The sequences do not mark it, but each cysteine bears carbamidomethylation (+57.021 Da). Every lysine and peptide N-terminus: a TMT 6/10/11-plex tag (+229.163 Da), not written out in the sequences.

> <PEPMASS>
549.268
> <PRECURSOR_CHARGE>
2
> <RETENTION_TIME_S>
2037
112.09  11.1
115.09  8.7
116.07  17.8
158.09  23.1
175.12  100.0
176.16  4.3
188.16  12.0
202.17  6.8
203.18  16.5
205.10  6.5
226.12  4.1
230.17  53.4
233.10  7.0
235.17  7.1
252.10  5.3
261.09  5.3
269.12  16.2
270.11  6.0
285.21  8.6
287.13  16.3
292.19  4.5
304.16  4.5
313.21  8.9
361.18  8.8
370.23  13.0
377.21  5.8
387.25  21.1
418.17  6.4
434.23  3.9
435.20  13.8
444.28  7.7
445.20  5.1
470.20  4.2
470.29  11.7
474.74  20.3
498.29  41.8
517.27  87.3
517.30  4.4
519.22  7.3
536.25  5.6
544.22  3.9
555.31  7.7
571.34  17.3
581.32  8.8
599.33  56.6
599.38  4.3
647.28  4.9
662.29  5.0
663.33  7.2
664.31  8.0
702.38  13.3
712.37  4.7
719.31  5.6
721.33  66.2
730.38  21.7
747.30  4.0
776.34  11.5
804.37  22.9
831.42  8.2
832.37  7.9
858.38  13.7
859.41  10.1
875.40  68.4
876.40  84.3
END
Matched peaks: 175.12 -> y1; 304.16 -> y2; 435.20 -> y3; 536.25 -> y4; 664.31 -> y5; 721.33 -> y6; 377.21 -> b1; 434.23 -> b2; 663.33 -> b4; 158.09 -> y1-17; 287.13 -> y2-17; 418.17 -> y3-17; 519.22 -> y4-17; 647.28 -> y5-17; 370.23 -> b2-64; 498.29 -> b3-64; 599.33 -> b4-64; 730.38 -> b5-64; 859.41 -> b6-64; 517.27 -> prec-64^2; 112.09 -> immonium R-17; 230.17 -> cleaved tag
Ranking: {"M[Oxidation]GQTMER": "99%"}
Mods: oxidation on M1
Molecular formula: C40[13C]4H77N12[15N]O15S2
Theoretical neutral mass: 1096.5208 Da
Explained intensity: 52%
Cleavages seen: 6 of 6
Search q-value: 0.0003
Protein match: Heterogeneous nuclear ribonucleoprotein M (HNRNPM, P52272)
Residues: 472-478
Protein's organism: Homo sapiens
Measured neutral mass: 1096.521 Da
Order taken from the database: none

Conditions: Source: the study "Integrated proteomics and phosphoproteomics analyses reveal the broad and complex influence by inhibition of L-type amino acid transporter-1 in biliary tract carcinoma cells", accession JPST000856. The sample was taken from Homo sapiens. The sample: strain: KKU-100; material: biliary tract cancer cells; extract: whole proteome. Enzyme: trypsin. What were the spectra measured on? Q Exactive.